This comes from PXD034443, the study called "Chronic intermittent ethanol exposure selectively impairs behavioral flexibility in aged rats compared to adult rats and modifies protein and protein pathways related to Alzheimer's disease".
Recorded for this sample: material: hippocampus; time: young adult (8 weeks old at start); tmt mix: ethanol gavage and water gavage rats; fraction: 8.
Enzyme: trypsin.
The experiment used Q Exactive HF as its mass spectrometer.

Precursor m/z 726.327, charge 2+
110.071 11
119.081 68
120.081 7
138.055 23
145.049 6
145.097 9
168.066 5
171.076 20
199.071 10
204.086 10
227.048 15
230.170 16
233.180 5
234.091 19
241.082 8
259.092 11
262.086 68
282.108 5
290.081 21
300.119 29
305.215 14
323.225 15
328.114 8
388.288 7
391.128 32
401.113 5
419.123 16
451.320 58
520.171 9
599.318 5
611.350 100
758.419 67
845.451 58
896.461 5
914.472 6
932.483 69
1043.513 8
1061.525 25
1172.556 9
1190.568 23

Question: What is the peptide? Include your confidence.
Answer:
* TC[Carbamidomethyl]EESSFC[Carbamidomethyl]K[TMTpro] | firm, 99%

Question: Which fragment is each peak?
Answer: imm. F (120.081) | a2 (234.091) | int EE-H2O (241.082) | int EE (259.092) | b2 (262.086) | int C[Carbamidomethyl]E (290.081) | whole tag (305.215) | b3 (391.128) | int C[Carbamidomethyl]EE-H2O (401.113) | int C[Carbamidomethyl]EE (419.123) | y1 (451.320) | b4 (520.171) | y2 (611.350) | y3 (758.419) | y4 (845.451) | y5-H2O (914.472) | y5 (932.483) | y6-H2O (1043.513) | y6 (1061.525) | y7-H2O (1172.556) | y7 (1190.568)